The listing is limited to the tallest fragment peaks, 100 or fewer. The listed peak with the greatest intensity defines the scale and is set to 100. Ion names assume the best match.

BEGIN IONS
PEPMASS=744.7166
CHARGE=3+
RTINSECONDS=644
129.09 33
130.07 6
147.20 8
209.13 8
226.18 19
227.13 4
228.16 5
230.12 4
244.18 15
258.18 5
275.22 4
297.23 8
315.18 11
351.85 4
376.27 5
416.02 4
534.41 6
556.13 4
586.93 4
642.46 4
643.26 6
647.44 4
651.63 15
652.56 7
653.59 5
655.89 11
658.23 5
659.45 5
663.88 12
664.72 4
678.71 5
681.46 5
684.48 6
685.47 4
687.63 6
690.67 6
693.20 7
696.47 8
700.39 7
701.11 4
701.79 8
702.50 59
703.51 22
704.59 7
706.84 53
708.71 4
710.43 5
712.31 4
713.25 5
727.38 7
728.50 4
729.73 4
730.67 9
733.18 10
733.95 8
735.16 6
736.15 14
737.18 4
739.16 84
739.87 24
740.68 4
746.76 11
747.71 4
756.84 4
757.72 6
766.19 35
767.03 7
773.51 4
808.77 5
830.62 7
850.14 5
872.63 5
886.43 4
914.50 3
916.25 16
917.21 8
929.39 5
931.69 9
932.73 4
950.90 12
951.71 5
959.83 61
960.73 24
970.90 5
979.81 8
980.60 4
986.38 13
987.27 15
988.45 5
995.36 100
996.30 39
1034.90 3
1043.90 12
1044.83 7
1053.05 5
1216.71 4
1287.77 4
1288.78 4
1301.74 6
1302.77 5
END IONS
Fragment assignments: 147.20 [y1 +K]; 275.22 [y2 +Q]; 376.27 [y3 +T]; 702.50 [y7]; 830.62 [y8 +K]; 931.69 [y9 +T]; 730.67 [y14^2+]; 872.63 [y16^2+ +QR]; 916.25 [y17^2+ +S]; 959.83 [y18^2+ +S]; 995.36 [y19^2+ +A]; 663.88 [y19^3+]; 706.84 [y20^3+ +K]; 244.18 [b2 +DK]; 315.18 [b3 +A]; 773.51 [b7]; 586.93 [b11^2+]; 1301.74 [b12 +E]; 651.63 [b12^2+]; 701.79 [b13^2+ +T]; 766.19 [b14^2+ +K]; 850.14 [b16^2+ +PA]; 979.81 [b19^2+ +SAT]; 1043.90 [b20^2+ +Q]; 696.47 [b20^3+]; 129.09 [y1-H2O]; 258.18 [y2-NH3]; 684.48 [y7-H2O]; 226.18 [b2-H2O]; 297.23 [b3-H2O]; 986.38 [y19-H2O^2+ or y19-NH3^2+]; 739.16 [prec-H2O^3+]; 703.51 [y7 iso1]; 932.73 [y9 iso1]; 1302.77 [b12 iso1]
Top candidate: DKASSQRPSQSETKPASATQK (strong)
PTMs: none; Formula: C90H154N30O36; Calculated mass: 2231.1142 Da; Precursor mass error: +6.2 ppm; Taxon: Toxoplasma gondii; Precursor neutral mass: 2231.128 Da

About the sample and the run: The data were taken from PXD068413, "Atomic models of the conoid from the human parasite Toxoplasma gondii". Organism of origin: Toxoplasma gondii. Proteins were digested with trypsin. Instrument: Orbitrap Eclipse. Expect fragment mass errors of up to 0.5 m/z.